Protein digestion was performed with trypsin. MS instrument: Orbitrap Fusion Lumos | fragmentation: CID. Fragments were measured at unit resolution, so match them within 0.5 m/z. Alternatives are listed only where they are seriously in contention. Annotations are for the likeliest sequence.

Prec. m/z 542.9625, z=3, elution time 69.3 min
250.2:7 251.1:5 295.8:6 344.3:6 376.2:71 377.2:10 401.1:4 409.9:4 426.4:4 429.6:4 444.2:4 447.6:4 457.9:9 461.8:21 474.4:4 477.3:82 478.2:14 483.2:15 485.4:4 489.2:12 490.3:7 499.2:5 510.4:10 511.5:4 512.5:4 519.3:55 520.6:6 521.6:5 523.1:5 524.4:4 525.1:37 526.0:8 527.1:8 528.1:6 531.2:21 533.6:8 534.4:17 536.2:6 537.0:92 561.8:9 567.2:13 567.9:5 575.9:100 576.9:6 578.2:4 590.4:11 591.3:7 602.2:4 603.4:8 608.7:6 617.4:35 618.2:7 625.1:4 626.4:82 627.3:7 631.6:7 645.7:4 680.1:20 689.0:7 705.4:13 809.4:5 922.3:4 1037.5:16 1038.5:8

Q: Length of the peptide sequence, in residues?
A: Peptide length = 12 residues.

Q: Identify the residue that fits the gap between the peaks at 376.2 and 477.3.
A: A gap of 101.1 fits threonine (T), residue mass 101.0.

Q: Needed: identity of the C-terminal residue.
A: K (lysine).

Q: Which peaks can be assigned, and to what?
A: 376.2 y1+ +K[TMT6plex]; 477.3 y2+ +T; 590.4 y3+ +L; 705.4 y4+ +D; 689.0 y10++; 809.4 b7+; 461.8 b8++ +L; 1037.5 b9+ +D; 519.3 b9++; 626.4 b11++ +LT; 457.9 y6-H2O++; 617.4 b11-H2O++; 510.4 y7++ or b9-H2O++; 575.9 y8++ or b10++; 537.0 p-H2O+++; 377.2 y1+ 13C; 478.2 y2+ 13C; 1038.5 b9+ 13C

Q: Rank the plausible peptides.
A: LHPEMSNLDLTK[TMT6plex] 0.99

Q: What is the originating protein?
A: Nucleolar transcription factor 1 (UBTF, P17480), residues 133 to 144.

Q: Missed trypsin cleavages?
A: No missed sites.